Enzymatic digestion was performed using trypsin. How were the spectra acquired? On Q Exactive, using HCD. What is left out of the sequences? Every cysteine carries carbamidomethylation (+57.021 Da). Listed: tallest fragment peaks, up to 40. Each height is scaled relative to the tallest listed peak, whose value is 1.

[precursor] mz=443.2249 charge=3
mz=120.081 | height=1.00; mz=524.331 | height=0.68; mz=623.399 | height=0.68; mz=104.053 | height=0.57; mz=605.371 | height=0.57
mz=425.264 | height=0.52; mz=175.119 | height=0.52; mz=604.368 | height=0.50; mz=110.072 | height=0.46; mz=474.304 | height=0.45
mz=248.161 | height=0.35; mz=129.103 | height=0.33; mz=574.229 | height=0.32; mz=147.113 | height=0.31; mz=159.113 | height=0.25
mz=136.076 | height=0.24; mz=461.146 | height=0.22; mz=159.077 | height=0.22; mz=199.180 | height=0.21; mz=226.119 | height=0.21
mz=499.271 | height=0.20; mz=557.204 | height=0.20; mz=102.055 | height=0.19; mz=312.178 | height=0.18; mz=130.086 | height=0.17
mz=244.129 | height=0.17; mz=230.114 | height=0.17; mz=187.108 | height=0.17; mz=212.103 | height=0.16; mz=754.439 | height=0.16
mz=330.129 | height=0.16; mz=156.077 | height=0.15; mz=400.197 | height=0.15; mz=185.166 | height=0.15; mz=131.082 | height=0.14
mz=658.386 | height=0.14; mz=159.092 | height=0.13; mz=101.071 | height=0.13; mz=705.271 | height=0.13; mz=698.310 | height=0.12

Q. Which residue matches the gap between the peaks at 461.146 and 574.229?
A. The match is leucine or isoleucine (L/I): gap 113.083, residue mass 113.084.

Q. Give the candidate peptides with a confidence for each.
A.
#1 CGENLMVVLHR (firm, 99%)

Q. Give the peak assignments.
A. y4 (524.331), y5 (623.399), imm. M (104.053), y3 (425.264), y1 (175.119), imm. H (110.072), b5 (574.229), b4 (461.146), b5-NH3 (557.204), imm. E (102.055), y2 (312.178), y6 (754.439), b6 (705.271)